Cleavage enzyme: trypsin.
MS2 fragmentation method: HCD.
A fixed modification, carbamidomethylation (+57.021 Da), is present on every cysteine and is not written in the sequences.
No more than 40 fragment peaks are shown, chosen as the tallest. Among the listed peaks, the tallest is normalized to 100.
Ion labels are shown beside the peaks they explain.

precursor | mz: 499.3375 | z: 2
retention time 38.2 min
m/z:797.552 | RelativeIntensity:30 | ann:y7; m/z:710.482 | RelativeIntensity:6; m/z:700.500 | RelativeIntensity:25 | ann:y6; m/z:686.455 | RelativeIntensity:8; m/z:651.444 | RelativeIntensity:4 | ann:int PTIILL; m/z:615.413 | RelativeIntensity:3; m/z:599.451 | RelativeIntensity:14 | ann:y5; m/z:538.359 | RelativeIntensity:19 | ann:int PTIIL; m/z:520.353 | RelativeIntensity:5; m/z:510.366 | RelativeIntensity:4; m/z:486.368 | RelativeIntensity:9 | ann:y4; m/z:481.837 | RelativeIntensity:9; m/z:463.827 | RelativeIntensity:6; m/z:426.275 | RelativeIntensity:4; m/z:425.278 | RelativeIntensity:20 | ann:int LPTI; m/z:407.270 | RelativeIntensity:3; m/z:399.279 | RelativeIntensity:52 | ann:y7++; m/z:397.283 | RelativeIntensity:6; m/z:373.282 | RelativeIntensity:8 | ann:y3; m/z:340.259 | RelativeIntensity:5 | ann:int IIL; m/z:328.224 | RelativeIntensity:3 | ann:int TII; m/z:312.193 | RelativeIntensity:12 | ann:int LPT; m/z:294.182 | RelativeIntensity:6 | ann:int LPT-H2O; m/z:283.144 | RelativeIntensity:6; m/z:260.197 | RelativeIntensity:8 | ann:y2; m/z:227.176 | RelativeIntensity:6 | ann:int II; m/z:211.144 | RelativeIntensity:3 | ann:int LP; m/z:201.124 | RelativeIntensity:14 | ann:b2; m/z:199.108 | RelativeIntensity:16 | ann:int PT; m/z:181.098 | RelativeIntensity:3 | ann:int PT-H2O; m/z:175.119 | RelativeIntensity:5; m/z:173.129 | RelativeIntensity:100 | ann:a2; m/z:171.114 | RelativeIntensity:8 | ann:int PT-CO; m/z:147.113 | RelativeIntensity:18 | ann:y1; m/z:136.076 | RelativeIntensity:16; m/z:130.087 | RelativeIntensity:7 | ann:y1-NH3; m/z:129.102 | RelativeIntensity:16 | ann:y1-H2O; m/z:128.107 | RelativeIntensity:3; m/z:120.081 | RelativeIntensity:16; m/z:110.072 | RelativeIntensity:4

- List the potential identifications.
  SLPTIILLK [99%]

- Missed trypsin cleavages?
  No site was missed.